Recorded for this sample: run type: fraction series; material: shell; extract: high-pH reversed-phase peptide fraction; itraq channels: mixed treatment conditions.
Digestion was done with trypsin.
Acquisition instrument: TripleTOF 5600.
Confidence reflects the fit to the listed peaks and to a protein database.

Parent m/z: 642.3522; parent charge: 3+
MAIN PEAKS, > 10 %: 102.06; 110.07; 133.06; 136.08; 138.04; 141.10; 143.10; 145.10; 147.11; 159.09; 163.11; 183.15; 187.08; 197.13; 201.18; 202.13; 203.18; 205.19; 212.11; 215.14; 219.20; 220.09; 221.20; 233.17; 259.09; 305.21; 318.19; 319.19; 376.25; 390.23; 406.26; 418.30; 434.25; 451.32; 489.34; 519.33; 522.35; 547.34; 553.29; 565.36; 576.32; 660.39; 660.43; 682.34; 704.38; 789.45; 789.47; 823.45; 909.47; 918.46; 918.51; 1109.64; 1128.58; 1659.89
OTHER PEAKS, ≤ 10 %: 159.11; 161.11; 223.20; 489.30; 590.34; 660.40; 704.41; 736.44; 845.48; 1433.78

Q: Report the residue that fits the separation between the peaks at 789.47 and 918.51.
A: A residue mass of 129.04, that of glutamate (E), matches the observed gap of 129.04.

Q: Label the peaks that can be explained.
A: 451.32 y1 +K(+304.21) | 565.36 y2 +N | 823.45 y5 +SGN | 434.25 b1 +(+304.21)-E | 547.34 b2 +L | 660.43 b3 +I | 789.47 b4 +E | 918.51 b5 +E | 406.26 a1

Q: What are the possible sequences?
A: (+304.21)-ELIEEIASGNNK(+304.21) - firm

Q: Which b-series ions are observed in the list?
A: b1, b2, b3, b4 and b5.

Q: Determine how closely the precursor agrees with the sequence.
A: Compared with the calculated m/z (642.3648), the error amounts to -19.7 ppm.

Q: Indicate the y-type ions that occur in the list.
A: y1, y2 and y5.

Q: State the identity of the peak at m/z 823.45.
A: That peak, m/z 823.45, is y5: the last 5 residues (SGNNK), charge 1+.